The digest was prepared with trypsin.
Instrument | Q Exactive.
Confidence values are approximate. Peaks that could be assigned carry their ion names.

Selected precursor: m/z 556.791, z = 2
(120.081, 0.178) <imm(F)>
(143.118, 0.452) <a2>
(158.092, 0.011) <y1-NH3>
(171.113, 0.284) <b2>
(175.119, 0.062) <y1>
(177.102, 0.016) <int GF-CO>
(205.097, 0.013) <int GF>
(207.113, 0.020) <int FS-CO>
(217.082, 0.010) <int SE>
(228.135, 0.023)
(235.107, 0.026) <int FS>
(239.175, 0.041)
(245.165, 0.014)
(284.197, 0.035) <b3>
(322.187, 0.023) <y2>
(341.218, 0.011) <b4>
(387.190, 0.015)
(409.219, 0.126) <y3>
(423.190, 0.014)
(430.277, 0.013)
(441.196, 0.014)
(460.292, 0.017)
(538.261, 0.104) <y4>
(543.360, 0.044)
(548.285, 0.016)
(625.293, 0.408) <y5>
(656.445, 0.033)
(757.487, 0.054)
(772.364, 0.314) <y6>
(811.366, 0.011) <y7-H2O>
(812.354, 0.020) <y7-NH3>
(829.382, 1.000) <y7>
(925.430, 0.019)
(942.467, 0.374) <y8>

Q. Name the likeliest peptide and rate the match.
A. GILGFSESFR
P(correct): 99%

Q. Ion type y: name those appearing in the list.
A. y1, y2, y3, y4, y5, y6, y7 and y8.

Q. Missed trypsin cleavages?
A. None present.

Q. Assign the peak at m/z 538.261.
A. Peak m/z 538.261 -> y4: the last 4 residues (ESFR), charge 1+.